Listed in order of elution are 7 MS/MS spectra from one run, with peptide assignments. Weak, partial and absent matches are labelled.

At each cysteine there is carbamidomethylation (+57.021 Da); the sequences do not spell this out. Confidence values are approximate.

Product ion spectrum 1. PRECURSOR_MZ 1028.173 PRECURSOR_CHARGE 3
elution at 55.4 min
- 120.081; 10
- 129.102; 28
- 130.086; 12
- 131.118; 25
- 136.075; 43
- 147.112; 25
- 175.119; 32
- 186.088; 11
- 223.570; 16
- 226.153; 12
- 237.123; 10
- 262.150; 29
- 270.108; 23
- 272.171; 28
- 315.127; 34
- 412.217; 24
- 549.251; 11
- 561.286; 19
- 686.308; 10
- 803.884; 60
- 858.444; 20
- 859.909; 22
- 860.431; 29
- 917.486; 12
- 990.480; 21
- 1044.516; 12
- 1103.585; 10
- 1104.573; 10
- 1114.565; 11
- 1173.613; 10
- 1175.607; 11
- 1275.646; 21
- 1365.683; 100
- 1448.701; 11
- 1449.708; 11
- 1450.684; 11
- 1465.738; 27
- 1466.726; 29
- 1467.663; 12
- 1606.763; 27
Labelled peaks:
147.112,y1 +K
549.251,y5
686.308,y6 +H
1606.763,y15
803.884,y15²⁺
860.431,y16²⁺ +L
1114.565,y21²⁺
990.480,y28³⁺
129.102,y1-H2O
130.086,y1-NH3
270.108,internal-N[Deamidated]GP
412.217,internal-DAPK
Likeliest peptide: LQN[Deamidated]GPMNVDAPKPLPPGELQAEVHGDTEK
Confidence in the match: uncertain
Alternative assignments: LQNGPMN[Deamidated]VDAPKPLPPGELQAEVHGDTEK (outside chance)
The site of the modification is ambiguous.

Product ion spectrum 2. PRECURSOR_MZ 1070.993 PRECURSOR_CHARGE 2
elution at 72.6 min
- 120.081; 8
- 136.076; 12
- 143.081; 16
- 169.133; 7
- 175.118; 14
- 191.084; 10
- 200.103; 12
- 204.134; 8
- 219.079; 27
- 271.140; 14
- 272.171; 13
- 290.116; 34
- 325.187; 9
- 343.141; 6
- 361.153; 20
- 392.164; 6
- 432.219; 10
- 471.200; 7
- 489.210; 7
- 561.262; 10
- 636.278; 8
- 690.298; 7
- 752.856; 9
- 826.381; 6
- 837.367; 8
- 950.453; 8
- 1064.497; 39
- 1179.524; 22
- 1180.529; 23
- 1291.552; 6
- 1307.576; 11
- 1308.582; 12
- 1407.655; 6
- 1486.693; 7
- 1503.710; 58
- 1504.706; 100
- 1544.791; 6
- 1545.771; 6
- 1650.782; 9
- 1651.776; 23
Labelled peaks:
175.118,y1 +R
432.219,y3 +QE
561.262,y4 +E
690.298,y5 +E
837.367,y6 +F
950.453,y7 +L
1064.497,y8 +N
1179.524,y9 +N[Deamidated]
1307.576,y10 +Q
1503.710,y12 +PV
1650.782,y13 +F
219.079,b2 +SM
290.116,b3 +A
361.153,b4 +A
489.210,b5 +Q
636.278,b6 +F
1486.693,y12-NH3
343.141,b4-H2O
471.200,b5-H2O
191.084,a2
143.081,internal-AA
200.103,internal-AQ
271.140,internal-AAQ
325.187,internal-PVQ
120.081,imm F
1180.529,y9 isotope
1308.582,y10 isotope
1504.706,y12 isotope
1651.776,y13 isotope
Likeliest peptide: SMAAQFPVQN[Deamidated]NLFEEQER at M+2
Confidence in the match: probable
Alternative assignments: -
PTMs: deamidation on N10 | Share of listed intensity explained: 86%

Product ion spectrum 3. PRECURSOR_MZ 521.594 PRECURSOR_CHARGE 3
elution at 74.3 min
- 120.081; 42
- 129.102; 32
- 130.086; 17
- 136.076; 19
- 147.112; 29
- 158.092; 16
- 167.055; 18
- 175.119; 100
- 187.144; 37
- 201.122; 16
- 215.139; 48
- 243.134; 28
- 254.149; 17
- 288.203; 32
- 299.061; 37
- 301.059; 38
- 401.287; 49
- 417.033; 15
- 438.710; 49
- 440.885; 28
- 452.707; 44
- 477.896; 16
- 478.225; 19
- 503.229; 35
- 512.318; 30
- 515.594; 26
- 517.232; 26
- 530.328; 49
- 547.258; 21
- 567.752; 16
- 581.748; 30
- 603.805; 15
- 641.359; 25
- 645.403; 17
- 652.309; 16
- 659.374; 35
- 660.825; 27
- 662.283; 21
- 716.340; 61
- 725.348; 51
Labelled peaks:
175.119,y1 +R
288.203,y2 +L
401.287,y3 +L
530.328,y4 +E
659.374,y5 +E
547.258,y9²⁺
603.805,y10²⁺ +L
660.825,y11²⁺ +N
440.885,y11³⁺
725.348,y12²⁺ +E
243.134,b2 +LE
158.092,y1-NH3
512.318,y4-H2O
641.359,y5-H2O
652.309,y11-NH3²⁺
716.340,y12-H2O²⁺
215.139,a2
515.594,p-H2O³⁺
Likeliest peptide: LENLGIPEEELLR, carrying a calcium ion in place of two protons (+37.947 Da) at an undetermined site
Confidence in the match: probable
Alternative assignments: -

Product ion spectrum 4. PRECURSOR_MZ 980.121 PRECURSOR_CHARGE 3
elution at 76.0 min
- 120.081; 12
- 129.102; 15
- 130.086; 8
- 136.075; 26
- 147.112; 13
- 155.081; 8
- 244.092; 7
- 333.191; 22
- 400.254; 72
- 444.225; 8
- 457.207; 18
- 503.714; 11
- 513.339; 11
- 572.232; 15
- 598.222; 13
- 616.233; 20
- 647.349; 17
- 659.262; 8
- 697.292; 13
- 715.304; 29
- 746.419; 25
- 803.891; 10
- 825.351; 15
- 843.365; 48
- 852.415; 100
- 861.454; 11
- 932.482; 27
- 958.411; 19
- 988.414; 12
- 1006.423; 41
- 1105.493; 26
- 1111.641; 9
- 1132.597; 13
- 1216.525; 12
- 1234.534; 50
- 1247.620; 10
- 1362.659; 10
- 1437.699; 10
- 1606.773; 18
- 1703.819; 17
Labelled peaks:
147.112,y1 +K
333.191,y2 +W
647.349,y5 +GKE
746.419,y6 +V
932.482,y8 +AD
1132.597,y10 +SI
1247.620,y11 +D
1362.659,y12 +D
1606.773,y14 +PF
803.891,y14²⁺
1703.819,y15 +P
852.415,y15²⁺
616.233,b5
715.304,b6 +V
843.365,b7 +Q
1006.423,b8 +Y
503.714,b8²⁺
1105.493,b9 +V
1234.534,b10 +E
129.102,y1-H2O
130.086,y1-NH3
444.225,y3-H2O
598.222,b5-H2O
697.292,b6-H2O
825.351,b7-H2O
988.414,b8-H2O
1216.525,b10-H2O
457.207,internal-PPFD
572.232,internal-PPFDD
659.262,internal-PPFDDS
120.081,imm F
136.075,imm Y
Likeliest peptide: ESFHDVQYVEPPFDDSIADVGKEWK at M+1
Confidence in the match: secure
Alternative assignments: -
PTMs: none | Share of listed intensity explained: 82%

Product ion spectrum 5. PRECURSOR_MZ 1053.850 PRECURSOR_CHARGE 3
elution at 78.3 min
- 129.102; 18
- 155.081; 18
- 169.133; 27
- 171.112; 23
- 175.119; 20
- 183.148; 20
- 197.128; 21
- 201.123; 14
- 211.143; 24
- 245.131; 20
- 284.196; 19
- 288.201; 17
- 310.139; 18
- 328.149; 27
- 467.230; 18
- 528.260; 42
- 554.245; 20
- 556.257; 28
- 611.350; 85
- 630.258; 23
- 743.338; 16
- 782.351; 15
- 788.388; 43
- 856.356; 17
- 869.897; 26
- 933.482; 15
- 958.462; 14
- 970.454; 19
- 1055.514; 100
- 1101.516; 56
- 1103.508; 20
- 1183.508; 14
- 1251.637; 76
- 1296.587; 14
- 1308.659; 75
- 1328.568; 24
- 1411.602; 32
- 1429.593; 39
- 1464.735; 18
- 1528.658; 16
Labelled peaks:
175.119,y1 +R
288.201,y2 +L
611.350,y5 +PPE
958.462,y8 +SME
1055.514,y9 +P
528.260,y9²⁺
1251.637,y11 +PV
1308.659,y12 +G
1464.735,y14 +GV
556.257,b5
782.351,b7 +PE
1411.602,b14
201.123,a2
155.081,internal-PG
169.133,internal-PV-CO
171.112,internal-VA
197.128,internal-PV
284.196,internal-IVA
310.139,internal-EPT-H2O
328.149,internal-EPT
554.245,internal-PTEPE
Likeliest peptide: VEPTEPEPGMSGAEIVAGVGPVPSMEPPELR at M+1
Confidence in the match: probable
Alternative assignments: -
PTMs: none | Share of listed intensity explained: 62%

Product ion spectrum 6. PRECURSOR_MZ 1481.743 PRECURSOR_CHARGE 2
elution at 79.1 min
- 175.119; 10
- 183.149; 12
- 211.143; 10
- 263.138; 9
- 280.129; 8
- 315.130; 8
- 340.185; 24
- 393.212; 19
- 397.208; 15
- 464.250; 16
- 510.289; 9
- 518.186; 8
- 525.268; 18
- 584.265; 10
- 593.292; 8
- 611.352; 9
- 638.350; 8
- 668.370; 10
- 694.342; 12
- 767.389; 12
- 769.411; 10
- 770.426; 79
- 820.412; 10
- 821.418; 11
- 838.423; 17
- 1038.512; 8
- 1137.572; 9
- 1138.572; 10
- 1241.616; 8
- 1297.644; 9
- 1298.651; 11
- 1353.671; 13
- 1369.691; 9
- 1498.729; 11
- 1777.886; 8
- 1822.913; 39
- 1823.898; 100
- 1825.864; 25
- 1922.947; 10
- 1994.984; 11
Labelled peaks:
175.119,y1 +R
611.352,y5
668.370,y6 +G
769.411,y7 +T
1297.644,y12
1822.913,y17
838.423,b8
1038.512,b10 +EA
1137.572,b11 +V
280.129,b3-H2O
393.212,b4-H2O
820.412,b8-H2O
821.418,b8-NH3
315.130,internal-EGQ
340.185,internal-PLE
397.208,internal-PLEG
525.268,internal-PLEGQ
638.350,internal-PLEGQL
1138.572,b11 isotope
1298.651,y12 isotope
Likeliest peptide: EAPLEGQLEAVPLDEAGPSWTTGPPLER at M+3
Confidence in the match: probable
Alternative assignments: -
PTMs: none | Share of listed intensity explained: 41%

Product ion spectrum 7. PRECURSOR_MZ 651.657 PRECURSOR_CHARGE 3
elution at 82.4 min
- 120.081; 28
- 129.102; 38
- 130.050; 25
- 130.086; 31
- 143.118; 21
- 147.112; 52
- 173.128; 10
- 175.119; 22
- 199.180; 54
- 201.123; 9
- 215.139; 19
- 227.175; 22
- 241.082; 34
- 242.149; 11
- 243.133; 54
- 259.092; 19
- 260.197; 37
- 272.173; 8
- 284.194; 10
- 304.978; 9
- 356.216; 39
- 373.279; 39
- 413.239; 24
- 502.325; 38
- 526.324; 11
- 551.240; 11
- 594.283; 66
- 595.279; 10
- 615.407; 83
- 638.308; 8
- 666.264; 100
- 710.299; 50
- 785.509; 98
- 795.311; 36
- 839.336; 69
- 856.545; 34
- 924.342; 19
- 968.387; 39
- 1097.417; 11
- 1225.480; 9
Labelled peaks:
147.112,y1 +K
260.197,y2 +L
373.279,y3 +L
502.325,y4 +E
615.407,y5 +L
785.509,y7 +GL
856.545,y8 +A
227.175,b2 +LL
710.299,b6
839.336,b7 +E
968.387,b8 +E
1097.417,b9 +E
1225.480,b11 +AG
129.102,y1-H2O
130.086,y1-NH3
199.180,a2
215.139,internal-LE-CO
241.082,internal-EE-H2O
242.149,internal-LQ
243.133,internal-LE
259.092,internal-EE
284.194,internal-GLL
356.216,internal-LLE
413.239,internal-GLLE
Likeliest peptide: LLQTDDEEEAGLLELLK, carrying an aluminium ion in place of three protons (+23.958 Da) at an undetermined site
Confidence in the match: probable
Alternative assignments: -

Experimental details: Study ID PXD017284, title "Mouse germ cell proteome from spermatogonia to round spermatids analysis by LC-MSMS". The sample was sourced from Mus musculus. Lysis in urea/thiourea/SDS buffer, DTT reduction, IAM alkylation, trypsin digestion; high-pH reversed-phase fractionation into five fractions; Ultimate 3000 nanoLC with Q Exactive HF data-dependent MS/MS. Sample conditions: material: male germ cells; time: round spermatids; fraction: fraction 1. Digestion protease: trypsin. The spectra come from Q Exactive HF, and fragmentation was by HCD.